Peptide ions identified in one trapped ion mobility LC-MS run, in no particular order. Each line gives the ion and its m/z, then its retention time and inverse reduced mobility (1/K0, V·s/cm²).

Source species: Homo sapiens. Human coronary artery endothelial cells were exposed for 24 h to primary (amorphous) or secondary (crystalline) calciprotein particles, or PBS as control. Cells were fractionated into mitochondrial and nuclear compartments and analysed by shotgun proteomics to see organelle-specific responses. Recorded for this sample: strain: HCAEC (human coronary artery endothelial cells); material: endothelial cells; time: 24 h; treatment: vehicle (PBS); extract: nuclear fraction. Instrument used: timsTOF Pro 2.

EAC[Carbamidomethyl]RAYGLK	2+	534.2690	8.7	0.878
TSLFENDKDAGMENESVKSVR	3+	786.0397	20.3	1.039
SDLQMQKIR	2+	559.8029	11.8	0.890
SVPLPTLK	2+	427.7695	26.4	0.785
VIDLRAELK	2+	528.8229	23.5	0.883
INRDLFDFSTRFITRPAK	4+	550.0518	35.9	0.800
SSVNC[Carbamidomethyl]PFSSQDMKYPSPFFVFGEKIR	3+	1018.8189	45.4	1.052
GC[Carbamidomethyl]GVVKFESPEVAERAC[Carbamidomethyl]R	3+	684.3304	18.7	0.974
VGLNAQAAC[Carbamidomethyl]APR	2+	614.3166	14.7	0.915
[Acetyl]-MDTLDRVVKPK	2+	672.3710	28.1	1.010
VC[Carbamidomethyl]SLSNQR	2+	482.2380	8.2	0.819
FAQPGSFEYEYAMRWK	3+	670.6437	36.5	0.900
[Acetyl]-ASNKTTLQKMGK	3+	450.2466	9.3	0.763
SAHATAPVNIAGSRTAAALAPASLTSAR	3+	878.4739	28.8	1.001
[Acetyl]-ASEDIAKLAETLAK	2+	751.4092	47.3	1.092
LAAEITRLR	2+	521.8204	16.9	0.889
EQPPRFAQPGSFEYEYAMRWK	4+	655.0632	35.9	0.915
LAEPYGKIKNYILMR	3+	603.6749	31.4	0.890
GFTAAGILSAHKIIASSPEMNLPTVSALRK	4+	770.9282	43.0	1.019
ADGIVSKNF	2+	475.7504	17.6	0.808
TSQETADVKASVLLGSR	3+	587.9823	22.6	0.872
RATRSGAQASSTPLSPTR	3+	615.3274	8.4	0.845
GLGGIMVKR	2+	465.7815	14.4	0.835
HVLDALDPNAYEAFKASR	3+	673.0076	34.0	0.936
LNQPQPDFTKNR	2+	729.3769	12.9	0.988
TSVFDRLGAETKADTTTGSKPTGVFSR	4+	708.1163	28.6	0.933
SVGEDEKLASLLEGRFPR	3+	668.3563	38.2	0.916
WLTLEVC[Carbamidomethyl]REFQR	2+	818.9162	36.0	1.100
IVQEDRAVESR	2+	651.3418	8.6	0.961
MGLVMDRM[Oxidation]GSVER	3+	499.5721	17.2	0.764
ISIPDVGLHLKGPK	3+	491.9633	31.4	0.787
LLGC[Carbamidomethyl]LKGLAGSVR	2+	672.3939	28.5	1.017
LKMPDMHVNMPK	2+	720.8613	25.6	1.011